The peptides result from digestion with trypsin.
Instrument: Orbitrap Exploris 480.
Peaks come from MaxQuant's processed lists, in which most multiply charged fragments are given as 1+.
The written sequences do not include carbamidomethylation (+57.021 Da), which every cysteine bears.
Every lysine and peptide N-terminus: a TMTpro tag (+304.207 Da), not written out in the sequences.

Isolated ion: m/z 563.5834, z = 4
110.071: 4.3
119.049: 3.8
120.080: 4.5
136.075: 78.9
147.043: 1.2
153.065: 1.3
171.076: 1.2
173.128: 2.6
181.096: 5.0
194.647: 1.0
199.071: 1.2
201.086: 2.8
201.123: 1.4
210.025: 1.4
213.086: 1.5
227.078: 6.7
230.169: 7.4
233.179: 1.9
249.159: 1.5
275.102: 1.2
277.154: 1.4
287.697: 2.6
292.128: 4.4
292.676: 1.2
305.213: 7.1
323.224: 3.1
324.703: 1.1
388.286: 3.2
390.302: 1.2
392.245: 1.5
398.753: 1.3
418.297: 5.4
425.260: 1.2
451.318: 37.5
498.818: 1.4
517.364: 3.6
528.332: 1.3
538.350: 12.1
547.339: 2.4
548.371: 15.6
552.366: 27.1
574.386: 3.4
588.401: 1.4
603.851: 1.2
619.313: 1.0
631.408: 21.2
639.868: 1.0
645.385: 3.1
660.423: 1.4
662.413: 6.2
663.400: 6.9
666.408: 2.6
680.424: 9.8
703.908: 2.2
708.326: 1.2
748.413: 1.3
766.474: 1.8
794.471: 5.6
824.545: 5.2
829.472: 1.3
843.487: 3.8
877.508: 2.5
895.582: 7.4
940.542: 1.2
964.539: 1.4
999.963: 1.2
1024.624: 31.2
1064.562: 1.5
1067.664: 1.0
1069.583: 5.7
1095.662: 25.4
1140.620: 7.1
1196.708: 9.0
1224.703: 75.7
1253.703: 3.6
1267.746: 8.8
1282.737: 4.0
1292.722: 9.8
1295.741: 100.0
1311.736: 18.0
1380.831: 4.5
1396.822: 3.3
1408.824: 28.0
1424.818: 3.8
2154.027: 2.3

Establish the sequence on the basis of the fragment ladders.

Precursor m/z = 563.5834, charge = 4+, neutral mass = 2250.304 Da.

y series (read from the C-terminus; start 19.018, water plus a proton):
y1 451.318: +432.300 = K(+304.21)
y2 552.366: +101.048 = T
y3 680.424: +128.058 = Q
y4 843.487: +163.063 = Y
Subtracting the last y ion from MH+: 1407.82 = a gap of unknown composition

b series read N-terminus first; origin at a proton (1.007):
b1 392.245: +391.238 = S with the terminal +304.21
b2 824.545: +432.300 = K(+304.21)
b3 895.582: +71.037 = A
b4 1024.624: +129.042 = E
b5 1095.662: +71.038 = A
b6 1224.703: +129.041 = E
b7 1295.741: +71.038 = A
b8 1408.824: +113.083 = L/I

Answer: the peptide is SKAEAEALYQTK, with calculated mass 2250.304 Da. The ladders do not distinguish L from I.

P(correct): 99%
Assigned peaks: 1295.741 is b7; 136.075 is imm. Y; 1224.703 is b6; 451.318 is y1; 1024.624 is b4; 1408.824 is b8; 552.366 is y2; 1095.662 is b5; 680.424 is y3; 1196.708 is a6; 1267.746 is a7; 895.582 is b3; 305.213 is whole tag; 663.400 is y3-NH3; 662.413 is y3-H2O; 824.545 is b2; 1380.831 is a8; 292.128 is YQ internal; 843.487 is y4; 201.086 is AE internal; 249.159 is LY-CO internal; 392.245 is b1; 277.154 is LY internal; 603.851 is b6-H2O 2+; 1067.664 is a5